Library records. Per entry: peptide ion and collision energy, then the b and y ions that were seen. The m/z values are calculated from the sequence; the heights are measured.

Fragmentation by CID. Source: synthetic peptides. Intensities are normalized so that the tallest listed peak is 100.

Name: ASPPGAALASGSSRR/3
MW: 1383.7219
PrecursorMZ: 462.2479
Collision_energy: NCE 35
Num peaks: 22
159.0764 5 b(2)
175.1190 1 y(1)
253.1457 1 y(4)^2
256.1292 1 b(3)
325.1725 1 y(6)^2
331.2201 1 y(2)
417.2330 1 y(8)^2
418.2521 1 y(3)
452.7516 4 y(9)^2
481.2405 1 b(6)
488.2701 1 y(10)^2
505.2841 1 y(4)
552.2776 1 b(7)
565.3073 11 y(12)^2
613.8336 100 y(13)^2
649.3376 1 y(6)
657.3497 1 y(14)^2
665.3617 1 b(8)
720.3748 1 y(7)
736.3988 1 b(9)
823.4308 1 b(10)
1054.5164 1 b(13)

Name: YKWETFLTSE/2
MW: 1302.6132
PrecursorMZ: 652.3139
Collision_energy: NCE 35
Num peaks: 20
235.0925 34 y(2)
292.1656 19 b(2)
336.1401 29 y(3)
428.2054 1 b(6)^2
449.2242 42 y(4)
478.2449 9 b(3)
484.7475 1 b(7)^2
535.2713 5 b(8)^2
578.7873 15 b(9)^2
596.2926 40 y(5)
607.2875 45 b(4)
697.3403 49 y(6)
708.3351 39 b(5)
826.3829 7 y(7)
855.4036 73 b(6)
968.4876 100 b(7)
1012.4622 52 y(8)
1069.5353 86 b(8)
1140.5571 3 y(9)
1156.5674 22 b(9)

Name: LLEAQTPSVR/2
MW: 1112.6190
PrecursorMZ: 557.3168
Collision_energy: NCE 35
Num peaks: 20
175.1190 5 y(1)
227.1754 37 b(2)
274.1874 2 y(2)
280.1635 1 y(5)^2
344.1928 1 y(6)^2
356.2180 22 b(3)
361.2194 4 y(3)
379.7114 1 y(7)^2
427.2551 30 b(4)
444.2327 20 y(8)^2
458.2722 81 y(4)
500.7747 10 y(9)^2
656.3614 38 b(6)
687.3784 46 y(6)
753.4141 1 b(7)
758.4155 54 y(7)
840.4462 1 b(8)
887.4581 100 y(8)
939.5146 7 b(9)
1000.5422 2 y(9)

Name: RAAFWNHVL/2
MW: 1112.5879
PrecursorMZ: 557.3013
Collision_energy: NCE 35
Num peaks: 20
228.1455 1 b(2)
231.1703 1 y(2)
299.1826 1 b(3)
368.2292 2 y(3)
373.6903 1 b(6)^2
408.2136 3 y(6)^2
442.2197 100 b(7)^2
443.7321 3 y(7)^2
446.2510 2 b(4)
479.2507 1 y(8)^2
482.2722 4 y(4)
491.7539 78 b(8)^2
632.3303 3 b(5)
668.3515 1 y(5)
746.3733 10 b(6)
815.4199 1 y(6)
883.4322 11 b(7)
886.4570 3 y(7)
957.4941 1 y(8)
982.5006 1 b(8)

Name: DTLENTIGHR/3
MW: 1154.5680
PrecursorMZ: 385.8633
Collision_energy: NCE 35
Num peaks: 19
175.1190 2 y(1)
185.1033 2 y(3)^2
217.0819 26 b(2)
241.6453 2 y(4)^2
292.1692 2 y(5)^2
312.1779 19 y(2)
330.1660 3 b(3)
349.1906 14 y(6)^2
369.1993 24 y(3)
413.7119 100 y(7)^2
459.2086 1 b(4)
482.2834 3 y(4)
491.2354 1 b(9)^2
573.2515 1 b(5)
583.3311 1 y(5)
674.2991 3 b(6)
697.3740 1 y(6)
787.3832 1 b(7)
939.5007 1 y(8)

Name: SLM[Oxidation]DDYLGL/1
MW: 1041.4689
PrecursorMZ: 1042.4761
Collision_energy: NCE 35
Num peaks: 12
302.2074 1 y(3)
348.1588 2 b(3)
463.1857 5 b(4)
465.2708 1 y(4)
578.2126 10 b(5)
580.2977 1 y(5)
695.3246 8 y(6)
741.2760 39 b(6)
842.3600 10 y(7)
854.3600 100 b(7)
911.3815 43 b(8)
955.4441 1 y(8)

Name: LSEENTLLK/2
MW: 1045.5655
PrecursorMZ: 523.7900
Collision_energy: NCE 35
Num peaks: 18
201.1234 26 b(2)
260.1969 24 y(2)
294.6894 2 y(5)^2
330.1660 7 b(3)
359.2107 3 y(6)^2
373.2809 13 y(3)
423.7320 11 y(7)^2
459.2086 14 b(4)
467.2480 14 y(8)^2
474.3286 12 y(4)
573.2515 5 b(5)
588.3715 26 y(5)
674.2991 6 b(6)
717.4141 32 y(6)
787.3832 39 b(7)
846.4567 100 y(7)
900.4673 13 b(8)
933.4888 47 y(8)

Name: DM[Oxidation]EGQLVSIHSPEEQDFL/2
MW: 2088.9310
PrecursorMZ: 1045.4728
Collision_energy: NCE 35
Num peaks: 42
392.1122 3 b(3)
394.1973 1 y(3)
449.1337 2 b(4)
522.2559 4 y(4)
551.2460 1 y(9)^2
577.1923 6 b(5)
607.2795 1 b(11)^2
651.2985 5 y(5)
651.3041 5 y(11)^2
690.2763 17 b(6)
720.3272 1 b(13)^2
757.3803 1 y(13)^2
780.3410 4 y(6)
784.8485 2 b(14)^2
789.3447 42 b(7)
821.4096 3 y(14)^2
848.8778 14 b(15)^2
849.9203 5 y(15)^2
876.3768 4 b(8)
877.3938 13 y(7)
906.3912 40 b(16)^2
914.4416 13 y(16)^2
964.4258 11 y(8)
979.9255 69 b(17)^2
987.9593 4 y(17)^2
989.4608 11 b(9)
1101.4847 30 y(9)
1126.5198 9 b(10)
1213.5518 10 b(11)
1214.5688 17 y(10)
1301.6008 100 y(11)
1310.6045 1 b(12)
1400.6692 19 y(12)
1439.6471 10 b(13)
1513.7533 10 y(13)
1568.6897 12 b(14)
1641.8119 1 y(14)
1696.7483 3 b(15)
1698.8334 3 y(15)
1811.7753 2 b(16)
1827.8760 1 y(16)
1958.8436 1 b(17)

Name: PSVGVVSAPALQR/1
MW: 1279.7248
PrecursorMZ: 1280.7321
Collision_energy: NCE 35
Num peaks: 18
416.2616 7 y(3)
440.2504 27 b(5)
487.2987 2 y(4)
539.3188 50 b(6)
584.3515 100 y(5)
626.3508 9 b(7)
655.3886 70 y(6)
697.3879 36 b(8)
742.4206 53 y(7)
794.4407 7 b(9)
841.4890 30 y(8)
865.4778 15 b(10)
940.5574 22 y(9)
978.5618 25 b(11)
997.5789 52 y(10)
1096.6473 65 y(11)
1106.6205 53 b(12)
1183.6793 42 y(12)

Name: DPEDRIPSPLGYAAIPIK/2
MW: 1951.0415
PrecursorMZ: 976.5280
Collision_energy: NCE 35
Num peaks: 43
342.1296 1 b(3)
357.2496 6 y(3)
457.1565 1 b(4)
470.3337 1 y(4)
473.2920 1 y(9)^2
504.2433 1 b(9)^2
541.3708 1 y(5)
565.3344 1 y(11)^2
589.2960 1 b(11)^2
612.4079 1 y(6)
613.2576 1 b(5)
670.4028 1 y(13)^2
670.8277 1 b(12)^2
706.3463 2 b(13)^2
726.3417 1 b(6)
741.8648 2 b(14)^2
748.4534 7 y(14)^2
775.4713 1 y(7)
798.4069 2 b(15)^2
805.9669 6 y(15)^2
823.3945 1 b(7)
832.4927 1 y(8)
846.9332 1 b(16)^2
870.4882 2 y(16)^2
903.4753 1 b(17)^2
910.4265 2 b(8)
919.0145 100 y(17)^2
945.5768 1 y(9)
1007.4792 1 b(9)
1042.6295 1 y(10)
1120.5634 1 b(10)
1129.6616 1 y(11)
1177.5848 1 b(11)
1226.7144 2 y(12)
1339.7983 1 y(13)
1340.6481 1 b(12)
1411.6852 1 b(13)
1482.7223 3 b(14)
1495.8995 1 y(14)
1595.8064 7 b(15)
1610.9265 1 y(15)
1692.8591 1 b(16)
1805.9432 1 b(17)

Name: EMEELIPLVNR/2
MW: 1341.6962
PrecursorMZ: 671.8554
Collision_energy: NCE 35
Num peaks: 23
261.0904 1 b(2)
289.1619 3 y(2)
299.6872 1 y(5)^2
356.2292 1 y(6)^2
388.2303 2 y(3)
390.1329 2 b(3)
477.2926 1 y(8)^2
501.3144 6 y(4)
519.1755 2 b(4)
541.8138 1 y(9)^2
598.3671 100 y(5)
607.3341 1 y(10)^2
632.2596 13 b(5)
711.4512 19 y(6)
745.3437 37 b(6)
824.5353 5 y(7)
842.3964 1 b(7)
953.5778 5 y(8)
955.4805 1 b(8)
1054.5490 3 b(9)
1082.6205 6 y(9)
1168.5918 1 b(10)
1213.6609 1 y(10)

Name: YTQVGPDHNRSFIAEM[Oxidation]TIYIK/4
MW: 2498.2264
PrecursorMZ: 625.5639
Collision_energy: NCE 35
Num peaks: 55
212.1337 1 y(3)^2
260.1969 3 y(2)
265.1183 14 b(2)
319.1996 1 y(5)^2
390.1880 3 b(10)^3
392.7173 11 y(6)^2
393.1768 11 b(3)
419.1987 2 b(11)^3
423.2602 15 y(3)
449.7063 2 b(8)^2
457.2386 6 y(7)^2
468.2215 4 b(12)^3
492.2453 13 b(4)
496.6024 5 y(12)^3
505.9161 8 b(13)^3
506.7278 3 b(9)^2
529.5952 20 b(14)^3
534.6167 4 y(13)^3
536.3442 11 y(4)
549.2667 8 b(5)
549.2992 8 y(9)^2
572.6094 27 b(15)^3
580.3030 15 y(14)^3
584.7783 7 b(10)^2
618.6453 6 y(15)^3
637.3920 22 y(5)
646.3195 5 b(6)
655.3038 9 b(17)^3
666.3494 3 y(11)^2
670.0034 38 y(17)^3
701.8286 6 b(12)^2
744.4000 3 y(12)^2
745.7124 100 y(19)^3
758.3706 23 b(13)^2
761.3464 9 b(7)
779.3950 38 y(20)^3
784.4274 16 y(6)
793.8892 29 b(14)^2
801.4214 5 y(13)^2
858.4105 25 b(15)^2
869.9509 2 y(14)^2
898.4053 1 b(8)
913.4699 7 y(7)
931.9282 4 b(16)^2
982.4520 6 b(17)^2
984.5070 5 y(8)
1004.5015 5 y(17)^2
1038.9940 3 b(18)^2
1054.0356 1 y(18)^2
1097.5911 1 y(9)
1168.5494 1 b(10)
1168.5889 1 y(20)^2
1177.0677 1 b(20)^2
1244.6595 1 y(10)
1487.7926 1 y(12)